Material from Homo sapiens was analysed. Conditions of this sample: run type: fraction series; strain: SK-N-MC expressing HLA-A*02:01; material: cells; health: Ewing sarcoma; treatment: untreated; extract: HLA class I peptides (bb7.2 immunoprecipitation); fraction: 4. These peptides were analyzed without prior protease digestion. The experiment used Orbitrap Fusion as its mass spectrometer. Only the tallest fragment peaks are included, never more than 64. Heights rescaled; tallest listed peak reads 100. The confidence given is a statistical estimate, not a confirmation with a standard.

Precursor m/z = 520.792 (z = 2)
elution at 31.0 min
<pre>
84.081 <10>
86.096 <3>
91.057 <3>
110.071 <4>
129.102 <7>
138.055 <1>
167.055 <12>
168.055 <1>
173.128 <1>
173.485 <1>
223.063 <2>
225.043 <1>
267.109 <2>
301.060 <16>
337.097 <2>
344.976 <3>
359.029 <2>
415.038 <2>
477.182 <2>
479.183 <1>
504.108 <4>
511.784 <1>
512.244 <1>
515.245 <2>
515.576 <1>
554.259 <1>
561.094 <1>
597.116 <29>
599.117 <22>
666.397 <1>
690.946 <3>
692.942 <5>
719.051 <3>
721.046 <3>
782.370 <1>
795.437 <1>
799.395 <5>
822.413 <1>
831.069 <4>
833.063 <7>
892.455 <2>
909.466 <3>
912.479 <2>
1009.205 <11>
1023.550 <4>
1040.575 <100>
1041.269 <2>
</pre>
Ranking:
- KLTSVHENL, probability 90%
Modifications: none; Formula: C45H77N13O15; Matched intensity: 45%; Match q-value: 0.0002; Protein's organism: Homo sapiens
Assigned peaks:
mz,ion
84.08,imm(K-17)
86.10,imm(L/I)
110.07,imm(H)
511.78,p-18^2
512.24,y4
666.40,b6
782.37,y7-17
795.44,b7
799.40,y7
892.46,b8-17
909.47,b8
912.48,y8
1040.58,p